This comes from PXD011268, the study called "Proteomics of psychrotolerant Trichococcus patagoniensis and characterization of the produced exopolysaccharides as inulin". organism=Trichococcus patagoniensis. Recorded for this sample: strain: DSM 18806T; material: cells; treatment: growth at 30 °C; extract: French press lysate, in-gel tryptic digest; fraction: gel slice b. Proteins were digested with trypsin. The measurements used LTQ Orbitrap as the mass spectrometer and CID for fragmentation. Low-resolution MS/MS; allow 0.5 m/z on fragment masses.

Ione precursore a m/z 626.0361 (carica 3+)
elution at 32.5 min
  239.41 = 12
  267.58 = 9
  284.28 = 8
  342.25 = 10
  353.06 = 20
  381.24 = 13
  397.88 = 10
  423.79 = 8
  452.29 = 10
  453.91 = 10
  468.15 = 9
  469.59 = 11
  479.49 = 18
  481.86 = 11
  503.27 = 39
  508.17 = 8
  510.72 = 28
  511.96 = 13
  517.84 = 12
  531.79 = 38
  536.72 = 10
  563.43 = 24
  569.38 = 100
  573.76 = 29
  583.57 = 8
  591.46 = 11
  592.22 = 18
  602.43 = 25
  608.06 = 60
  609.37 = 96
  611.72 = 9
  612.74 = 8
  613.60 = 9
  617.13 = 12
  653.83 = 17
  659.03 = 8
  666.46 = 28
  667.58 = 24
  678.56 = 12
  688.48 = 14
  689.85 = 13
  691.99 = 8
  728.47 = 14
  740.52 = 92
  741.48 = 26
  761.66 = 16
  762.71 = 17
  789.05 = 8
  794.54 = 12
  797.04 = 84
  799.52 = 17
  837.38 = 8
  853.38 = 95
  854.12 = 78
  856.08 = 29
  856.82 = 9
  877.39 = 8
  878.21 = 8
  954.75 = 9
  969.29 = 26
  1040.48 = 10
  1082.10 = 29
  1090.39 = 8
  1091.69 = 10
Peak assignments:
| m/z | ion |
|---|---|
| 284.28 | b3 |
| 397.88 | y7(2+) |
| 503.27 | y5 |
| 510.72 | y9(2+) or b14(3+) |
| 531.79 | y14(3+) |
| 569.38 | y15(3+) |
| 666.46 | y6 |
| 678.56 | b12-18(2+) |
| 689.85 | y12(2+) |
| 740.52 | y13(2+) |
| 794.54 | y7 |
| 797.04 | y14(2+) |
| 853.38 | y15(2+) |
Candidate: AVLITDKDLIKYGVATR
Posterior probability: 0.99
PTMs: none; Monoisotopic mass: 1875.0829 Da; Intensity explained: 39%; Cleavages seen: 7 of 16; Species: Trichococcus patagoniensis